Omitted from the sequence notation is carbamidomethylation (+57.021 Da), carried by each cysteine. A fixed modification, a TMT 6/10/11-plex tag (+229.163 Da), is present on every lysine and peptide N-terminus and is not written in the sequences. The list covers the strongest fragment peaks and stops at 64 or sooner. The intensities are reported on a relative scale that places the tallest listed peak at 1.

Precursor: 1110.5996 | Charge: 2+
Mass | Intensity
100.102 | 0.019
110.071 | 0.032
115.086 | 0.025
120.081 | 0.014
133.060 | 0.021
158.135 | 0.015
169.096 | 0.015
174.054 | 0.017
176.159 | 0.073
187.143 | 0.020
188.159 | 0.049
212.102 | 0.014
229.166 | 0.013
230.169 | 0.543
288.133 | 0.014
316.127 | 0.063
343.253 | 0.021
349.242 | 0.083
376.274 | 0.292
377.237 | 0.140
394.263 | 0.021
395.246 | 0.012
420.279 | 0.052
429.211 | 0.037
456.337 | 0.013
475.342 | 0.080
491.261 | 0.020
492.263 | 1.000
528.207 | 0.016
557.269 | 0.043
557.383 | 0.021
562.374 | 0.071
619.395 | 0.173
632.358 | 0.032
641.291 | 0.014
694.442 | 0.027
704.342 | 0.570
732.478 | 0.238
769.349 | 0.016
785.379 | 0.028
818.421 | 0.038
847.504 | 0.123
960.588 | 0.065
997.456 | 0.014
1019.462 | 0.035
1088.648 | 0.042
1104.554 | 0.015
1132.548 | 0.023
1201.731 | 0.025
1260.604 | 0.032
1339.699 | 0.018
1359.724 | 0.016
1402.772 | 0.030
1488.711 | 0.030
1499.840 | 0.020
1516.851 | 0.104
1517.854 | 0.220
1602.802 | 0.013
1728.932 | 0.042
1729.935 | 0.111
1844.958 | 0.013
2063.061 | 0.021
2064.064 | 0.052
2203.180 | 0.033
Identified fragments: {"376.27": "y1 +K", "475.34": "y2 +V", "562.37": "y3 +S", "619.40": "y4 +G", "732.48": "y5 +L", "847.50": "y6 +D", "960.59": "y7 +I", "1088.65": "y8 +Q", "1201.73": "y9 +L", "1516.85": "y11 +PW[Dioxidation]", "1728.93": "y13 +PD", "377.24": "b1 +F", "492.26": "b2 +D", "704.34": "b4 +PD", "1019.46": "b6 +PW[Dioxidation]", "1132.55": "b7 +L", "1260.60": "b8 +Q", "1488.71": "b10 +ID", "1402.77": "y10-NH3", "349.24": "a1", "1104.55": "a7", "288.13": "int. PW[Dioxidation]-CO", "316.13": "int. PW[Dioxidation]", "429.21": "int. PW[Dioxidation]L", "528.21": "int. PDPW[Dioxidation]", "557.27": "int. PW[Dioxidation]LQ", "641.29": "int. PDPW[Dioxidation]L", "769.35": "int. PDPW[Dioxidation]LQ", "785.38": "int. PW[Dioxidation]LQID", "120.08": "Imm-F", "230.17": "whole tag"}
Sequence: FDPDPW[Dioxidation]LQIDLGSVK 90%
Elemental formula: C97[13C]8H160N20[15N]2O30
Mass error: -1.5 ppm
Source protein: F5/8 type C domain-containing protein (NEMVEDRAFT_v1g130647, A7ST25)
Protein positions: 54-68
Taxon: Nematostella vectensis
Precursor neutral mass: 2219.185 Da
Residues the ladder does not order: P3-D4, P5-W6

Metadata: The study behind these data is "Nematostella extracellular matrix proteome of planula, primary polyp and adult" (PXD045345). Species of origin: Nematostella vectensis. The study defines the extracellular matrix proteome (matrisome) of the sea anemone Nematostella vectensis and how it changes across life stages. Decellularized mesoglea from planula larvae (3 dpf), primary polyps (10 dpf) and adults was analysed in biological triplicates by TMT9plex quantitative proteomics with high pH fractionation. Recorded for this sample: material: decellularized mesoglea (extracellular matrix). Cleavage enzyme: trypsin. The experiment used Q Exactive as its mass spectrometer.